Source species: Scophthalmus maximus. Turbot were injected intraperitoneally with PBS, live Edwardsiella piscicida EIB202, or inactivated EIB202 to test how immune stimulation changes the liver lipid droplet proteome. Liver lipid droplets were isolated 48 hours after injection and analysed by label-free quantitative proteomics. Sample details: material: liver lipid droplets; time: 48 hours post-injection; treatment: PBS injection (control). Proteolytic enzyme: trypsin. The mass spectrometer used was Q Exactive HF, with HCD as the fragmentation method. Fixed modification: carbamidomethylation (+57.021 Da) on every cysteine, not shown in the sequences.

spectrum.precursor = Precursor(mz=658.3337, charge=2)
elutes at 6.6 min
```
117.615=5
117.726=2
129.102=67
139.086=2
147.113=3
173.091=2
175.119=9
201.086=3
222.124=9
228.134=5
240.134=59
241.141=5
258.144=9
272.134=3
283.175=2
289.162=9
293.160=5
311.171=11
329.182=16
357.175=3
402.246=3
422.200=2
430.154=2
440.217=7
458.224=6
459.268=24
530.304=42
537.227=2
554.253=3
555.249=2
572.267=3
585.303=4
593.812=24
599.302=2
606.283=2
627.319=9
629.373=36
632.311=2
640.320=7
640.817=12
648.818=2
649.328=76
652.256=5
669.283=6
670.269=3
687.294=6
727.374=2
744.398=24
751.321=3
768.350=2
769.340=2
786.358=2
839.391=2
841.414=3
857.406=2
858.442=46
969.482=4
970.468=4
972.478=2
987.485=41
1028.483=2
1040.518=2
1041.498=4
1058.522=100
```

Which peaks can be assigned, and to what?
175.119 = y1 +R; 289.162 = y2 +N; 402.246 = y3 +L; 459.268 = y4 +G; 530.304 = y5 +A; 629.373 = y6 +V; 744.398 = y7 +D; 858.442 = y8 +N; 987.485 = y9 +E; 1058.522 = y10 +A; 593.812 = y11++ +K; 258.144 = b2 +EK; 329.182 = b3 +A; 458.224 = b4 +E; 572.267 = b5 +N; 687.294 = b6 +D; 786.358 = b7 +V; 857.406 = b8 +A; 272.134 = y2-NH3; 727.374 = y7-NH3; 841.414 = y8-NH3; 969.482 = y9-H2O; 1040.518 = y10-H2O; 1041.498 = y10-NH3; 585.303 = y11-NH3++; 240.134 = b2-H2O; 311.171 = b3-H2O; 440.217 = b4-H2O; 554.253 = b5-H2O; 669.283 = b6-H2O; 670.269 = b6-NH3; 768.350 = b7-H2O; 769.340 = b7-NH3; 839.391 = b8-H2O; 649.328 = precursor-H2O++; 173.091 = internal AE-CO; 201.086 = internal AE; 228.134 = internal LN; 430.154 = internal AEND

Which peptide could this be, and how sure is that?
EKAENDVAGLNR - almost certain

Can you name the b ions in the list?
b2, b3, b4, b5, b6, b7 and b8.

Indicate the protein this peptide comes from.
Tropomyosin 4 (tpm4a, A0A8D3CB05), residues 43 to 54.

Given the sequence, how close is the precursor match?
The mass error is 0.0 ppm, as the calculated m/z is 658.3337.